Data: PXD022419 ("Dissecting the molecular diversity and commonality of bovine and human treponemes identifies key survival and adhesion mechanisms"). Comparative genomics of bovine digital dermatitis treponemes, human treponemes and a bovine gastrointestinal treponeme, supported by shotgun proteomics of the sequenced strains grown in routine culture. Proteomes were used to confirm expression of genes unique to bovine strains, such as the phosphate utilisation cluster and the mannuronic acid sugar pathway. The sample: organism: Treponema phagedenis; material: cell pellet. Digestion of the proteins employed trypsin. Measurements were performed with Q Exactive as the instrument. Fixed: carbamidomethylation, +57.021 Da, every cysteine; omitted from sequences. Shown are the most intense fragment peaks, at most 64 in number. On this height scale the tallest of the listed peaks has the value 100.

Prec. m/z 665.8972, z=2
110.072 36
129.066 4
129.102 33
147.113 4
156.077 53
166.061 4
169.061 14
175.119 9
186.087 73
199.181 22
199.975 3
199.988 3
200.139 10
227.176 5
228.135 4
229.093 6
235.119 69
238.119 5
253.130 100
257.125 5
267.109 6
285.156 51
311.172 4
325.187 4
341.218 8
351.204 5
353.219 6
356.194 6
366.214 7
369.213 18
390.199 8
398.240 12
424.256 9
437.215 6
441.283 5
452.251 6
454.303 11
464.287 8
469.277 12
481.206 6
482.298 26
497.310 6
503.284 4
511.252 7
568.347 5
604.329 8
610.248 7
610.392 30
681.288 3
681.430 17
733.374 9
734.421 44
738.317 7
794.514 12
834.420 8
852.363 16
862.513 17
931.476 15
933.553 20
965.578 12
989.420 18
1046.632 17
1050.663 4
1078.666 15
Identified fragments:
m/z 110.07: immonium H
m/z 156.08: y1
m/z 169.06: b2-17
m/z 186.09: b2
m/z 199.18: int IL-28
m/z 200.14: int AK
m/z 227.18: int IL
m/z 228.14: int QV
m/z 235.12: y2-18
m/z 253.13: y2
m/z 285.16: b3
m/z 341.22: int QVL
m/z 366.21: y3
m/z 369.21: int PGTI
m/z 398.24: b4
m/z 441.28: a5
m/z 452.25: b5-17
m/z 469.28: b5
m/z 482.30: int PGTIL
m/z 734.42: y7
m/z 862.51: y8
m/z 933.55: y9
m/z 965.58: b10
m/z 1046.63: y10
m/z 1050.66: a11
m/z 1078.67: b11
Peptide matches:
#1 GQVLAKPGTILPH 99%
Matched intensity: 67% | Protein: Elongation factor Tu (tufA, A0A0B7GXP9) | Residues: 291-303 | Residues whose order the peaks leave open: G1-Q2, P7-I10